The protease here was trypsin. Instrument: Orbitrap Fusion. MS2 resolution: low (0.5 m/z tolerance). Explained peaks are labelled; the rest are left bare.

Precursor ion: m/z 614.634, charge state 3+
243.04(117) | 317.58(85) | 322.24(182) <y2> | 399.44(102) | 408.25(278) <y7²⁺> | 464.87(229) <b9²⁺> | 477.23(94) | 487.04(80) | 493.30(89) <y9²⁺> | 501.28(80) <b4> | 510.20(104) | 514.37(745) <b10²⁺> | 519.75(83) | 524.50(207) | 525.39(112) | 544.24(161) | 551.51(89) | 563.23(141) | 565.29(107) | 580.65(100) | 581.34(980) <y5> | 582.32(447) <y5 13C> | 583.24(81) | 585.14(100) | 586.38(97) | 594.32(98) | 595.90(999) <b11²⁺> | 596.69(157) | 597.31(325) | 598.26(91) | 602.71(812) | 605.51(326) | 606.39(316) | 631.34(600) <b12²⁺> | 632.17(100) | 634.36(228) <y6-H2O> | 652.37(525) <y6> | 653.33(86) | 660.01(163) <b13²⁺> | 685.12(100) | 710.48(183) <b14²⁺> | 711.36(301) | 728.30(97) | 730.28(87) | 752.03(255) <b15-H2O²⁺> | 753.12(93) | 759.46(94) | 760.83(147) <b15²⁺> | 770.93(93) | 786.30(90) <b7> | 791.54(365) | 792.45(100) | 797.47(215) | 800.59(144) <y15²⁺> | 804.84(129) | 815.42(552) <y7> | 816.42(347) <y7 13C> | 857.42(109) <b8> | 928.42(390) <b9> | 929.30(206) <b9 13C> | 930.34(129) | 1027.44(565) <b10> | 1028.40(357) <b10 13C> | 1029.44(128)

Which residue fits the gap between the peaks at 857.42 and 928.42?
The peaks are 71.00 apart, matching alanine (A) with residue mass 71.04.

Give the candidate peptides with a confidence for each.
IEEELGDAAVYAGTTFR
Conf.: 99%

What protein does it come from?
phosphopyruvate hydratase (KP509_03G018000, A0A8T2V0M1), residues 423 to 439.